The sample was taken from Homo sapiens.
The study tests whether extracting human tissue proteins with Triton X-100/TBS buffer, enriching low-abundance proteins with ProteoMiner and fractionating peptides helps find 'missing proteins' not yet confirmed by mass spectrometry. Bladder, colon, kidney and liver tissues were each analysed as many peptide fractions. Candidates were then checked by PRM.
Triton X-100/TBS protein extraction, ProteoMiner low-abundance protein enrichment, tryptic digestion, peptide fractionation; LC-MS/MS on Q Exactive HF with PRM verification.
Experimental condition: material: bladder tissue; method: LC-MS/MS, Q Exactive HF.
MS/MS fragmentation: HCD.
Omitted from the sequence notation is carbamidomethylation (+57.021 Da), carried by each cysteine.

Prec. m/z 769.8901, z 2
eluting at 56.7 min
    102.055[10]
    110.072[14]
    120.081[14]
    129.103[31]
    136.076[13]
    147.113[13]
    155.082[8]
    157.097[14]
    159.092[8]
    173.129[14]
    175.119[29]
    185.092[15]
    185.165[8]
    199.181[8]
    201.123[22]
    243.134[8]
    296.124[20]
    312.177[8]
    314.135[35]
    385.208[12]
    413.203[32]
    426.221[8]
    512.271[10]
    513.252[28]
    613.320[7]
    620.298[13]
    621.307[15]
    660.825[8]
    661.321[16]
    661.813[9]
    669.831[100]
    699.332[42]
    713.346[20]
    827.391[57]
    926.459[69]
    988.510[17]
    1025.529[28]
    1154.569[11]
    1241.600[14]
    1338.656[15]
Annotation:
y1	175.119
y2	312.177
y3	426.221
y4	513.252
y5	699.332
y6	827.391
y7	926.459
y8	1025.529
y9	1154.569
y10	1241.600
y10++	621.307
y11	1338.656
y11++	669.831
y12++	713.346
b2	201.123
b4	385.208
b6	613.320
y11-H2O++	660.825
y11-NH3++	661.321
a2	173.129
internal SP-CO	157.097
internal SP	185.092
internal PSE-H2O	296.124
internal PSE	314.135
internal PSEV	413.203
internal PSEVV	512.271
imm E	102.055
imm H	110.072
imm W	159.092
Peptide call: LSPSEVVQWSNHR
Est. probability: 0.99
PTMs: none | Formula: C67H103N21O21 | Explained intensity: 83% | Cleavages seen: 12 of 12 | Species: Homo sapiens | Observed mass: 1537.766 Da | Residues the ladder does not order: none